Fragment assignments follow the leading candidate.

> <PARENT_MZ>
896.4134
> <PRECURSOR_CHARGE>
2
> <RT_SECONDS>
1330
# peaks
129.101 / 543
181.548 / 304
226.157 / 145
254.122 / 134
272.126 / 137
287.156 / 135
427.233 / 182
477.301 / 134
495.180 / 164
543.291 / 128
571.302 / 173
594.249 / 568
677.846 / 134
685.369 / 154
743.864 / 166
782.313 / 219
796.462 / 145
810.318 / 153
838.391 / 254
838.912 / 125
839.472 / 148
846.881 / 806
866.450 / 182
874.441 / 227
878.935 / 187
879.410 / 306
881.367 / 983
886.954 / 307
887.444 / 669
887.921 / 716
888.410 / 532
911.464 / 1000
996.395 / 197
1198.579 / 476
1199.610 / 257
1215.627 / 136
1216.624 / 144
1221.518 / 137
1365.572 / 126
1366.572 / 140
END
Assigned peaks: 129.101 (a2) | 427.233 (b5) | 571.302 (b7) | 594.249 (y4) | 677.846 (b14 2+) | 810.318 (y6) | 881.367 (y7) | 911.464 (b10) | 996.395 (y8) | 1198.579 (b13) | 1221.518 (y10) | 1365.572 (y12) | 1366.572 (y12 iso1)
Call: GVGGRGSPKDATDRC(cam)C(cam)V
Certainty: high
Modifications: carbamidomethylation on C15 and carbamidomethylation on C16
Precursor error: -1.6 ppm
Intensity explained: 41%
Bonds covered: 7 of 16
Organism: Homo sapiens
Neutral mass: 1790.812 Da

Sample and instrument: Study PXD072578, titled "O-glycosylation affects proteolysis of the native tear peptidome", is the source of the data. Sample: Homo sapiens. The peptides under study were measured in the absence of a protease digestion step. Instrument: Orbitrap Eclipse, HCD.